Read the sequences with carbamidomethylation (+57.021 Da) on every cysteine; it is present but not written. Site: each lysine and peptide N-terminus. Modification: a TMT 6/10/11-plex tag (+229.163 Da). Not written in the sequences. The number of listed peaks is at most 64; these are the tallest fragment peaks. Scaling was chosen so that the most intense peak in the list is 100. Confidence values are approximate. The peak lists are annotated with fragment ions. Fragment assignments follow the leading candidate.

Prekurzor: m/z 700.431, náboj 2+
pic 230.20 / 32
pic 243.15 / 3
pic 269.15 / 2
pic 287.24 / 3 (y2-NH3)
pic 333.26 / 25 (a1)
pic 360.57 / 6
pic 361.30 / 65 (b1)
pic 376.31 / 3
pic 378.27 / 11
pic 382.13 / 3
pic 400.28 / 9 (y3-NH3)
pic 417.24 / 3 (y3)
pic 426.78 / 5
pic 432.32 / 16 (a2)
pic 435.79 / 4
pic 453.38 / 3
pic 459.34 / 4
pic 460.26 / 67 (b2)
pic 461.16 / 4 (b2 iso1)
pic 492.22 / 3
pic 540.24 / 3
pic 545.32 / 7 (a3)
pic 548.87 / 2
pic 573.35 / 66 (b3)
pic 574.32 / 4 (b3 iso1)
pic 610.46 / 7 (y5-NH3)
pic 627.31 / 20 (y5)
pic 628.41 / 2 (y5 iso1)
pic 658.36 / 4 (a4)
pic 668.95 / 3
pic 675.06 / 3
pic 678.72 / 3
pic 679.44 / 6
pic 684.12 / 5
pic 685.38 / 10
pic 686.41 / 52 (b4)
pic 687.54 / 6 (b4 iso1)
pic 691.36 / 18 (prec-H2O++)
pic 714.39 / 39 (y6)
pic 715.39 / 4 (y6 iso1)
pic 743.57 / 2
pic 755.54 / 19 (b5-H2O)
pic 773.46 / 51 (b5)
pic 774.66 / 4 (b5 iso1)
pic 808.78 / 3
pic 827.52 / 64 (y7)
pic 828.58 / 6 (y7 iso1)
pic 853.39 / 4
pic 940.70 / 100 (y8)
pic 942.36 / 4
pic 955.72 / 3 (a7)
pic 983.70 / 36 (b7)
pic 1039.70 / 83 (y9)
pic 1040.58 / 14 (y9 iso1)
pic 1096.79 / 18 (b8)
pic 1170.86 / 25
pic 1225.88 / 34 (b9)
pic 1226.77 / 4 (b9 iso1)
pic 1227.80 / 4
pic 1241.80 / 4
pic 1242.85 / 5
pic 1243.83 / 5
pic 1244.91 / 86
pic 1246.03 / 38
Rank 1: MVIISPILER (prob. 99%)
Elemental formula: C61[13C]4H115N14[15N]O16S | Bonds covered: 8 of 9 | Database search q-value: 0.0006 | Protein match: Beta-alanine synthase (PAPYR_7641, A0ABQ8UCJ0) | Position in protein: 163-172 | Order not shown by the fragments: P6-I7

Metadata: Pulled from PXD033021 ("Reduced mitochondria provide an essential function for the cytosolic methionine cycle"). Sample from Paratrimastix pyriformis. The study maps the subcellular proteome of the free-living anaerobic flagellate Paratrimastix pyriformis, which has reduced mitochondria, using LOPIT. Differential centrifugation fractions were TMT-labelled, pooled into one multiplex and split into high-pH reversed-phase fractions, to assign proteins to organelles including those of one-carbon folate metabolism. Sample conditions: material: cells; tmt channels: differential centrifugation subcellular fractions (LOPIT). The sample was digested using trypsin. Peptides were fragmented with CID and the spectra were recorded on Orbitrap Fusion. Fragment tolerance: 0.5 m/z.